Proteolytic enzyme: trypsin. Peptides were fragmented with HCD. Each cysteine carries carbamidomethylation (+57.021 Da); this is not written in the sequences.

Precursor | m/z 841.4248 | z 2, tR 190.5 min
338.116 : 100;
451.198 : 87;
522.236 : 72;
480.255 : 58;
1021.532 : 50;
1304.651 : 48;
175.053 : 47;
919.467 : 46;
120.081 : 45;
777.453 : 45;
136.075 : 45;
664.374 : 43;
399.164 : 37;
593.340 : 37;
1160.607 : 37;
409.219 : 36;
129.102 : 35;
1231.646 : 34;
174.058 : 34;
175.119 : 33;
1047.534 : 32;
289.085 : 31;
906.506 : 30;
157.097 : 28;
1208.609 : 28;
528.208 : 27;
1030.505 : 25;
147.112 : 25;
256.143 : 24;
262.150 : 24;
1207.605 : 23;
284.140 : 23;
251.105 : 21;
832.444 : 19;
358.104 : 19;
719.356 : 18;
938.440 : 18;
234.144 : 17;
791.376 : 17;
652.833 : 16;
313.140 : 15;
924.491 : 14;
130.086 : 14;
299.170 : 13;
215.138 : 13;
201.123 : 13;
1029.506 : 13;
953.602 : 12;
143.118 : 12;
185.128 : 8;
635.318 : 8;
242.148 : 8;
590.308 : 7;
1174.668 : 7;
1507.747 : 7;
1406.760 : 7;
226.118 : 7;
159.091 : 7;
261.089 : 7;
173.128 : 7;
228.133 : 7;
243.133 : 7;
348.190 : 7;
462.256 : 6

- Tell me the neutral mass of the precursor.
  Result 1680.835 Da; calc: (m/z − 1.00728) × 2.

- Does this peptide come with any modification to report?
  Yes, the peptide carries carbamylation on the N-terminus.

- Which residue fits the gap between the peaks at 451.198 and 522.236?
  The separation is 71.038, consistent with alanine (A) at residue mass 71.037.

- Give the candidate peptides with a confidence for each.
  - [+43.0058]-MYLALQSLEQDLSK (confidence 0.99)

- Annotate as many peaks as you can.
  129.10,y(1)-H2O
130.09,y(1)-NH3
136.08,Imm-Y
147.11,y(1)
175.05,b(1)
234.14,y(2)
338.12,b(2)
348.19,internal YLA
451.20,b(3)
462.26,y(4)
522.24,b(4)
590.31,y(5)
635.32,b(5)
719.36,y(6)
832.44,y(7)
919.47,y(8)
1029.51,y(9)-H2O
1030.51,y(9)-NH3
1047.53,y(9)
1160.61,y(10)
1231.65,y(11)

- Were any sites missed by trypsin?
  The peptide contains none.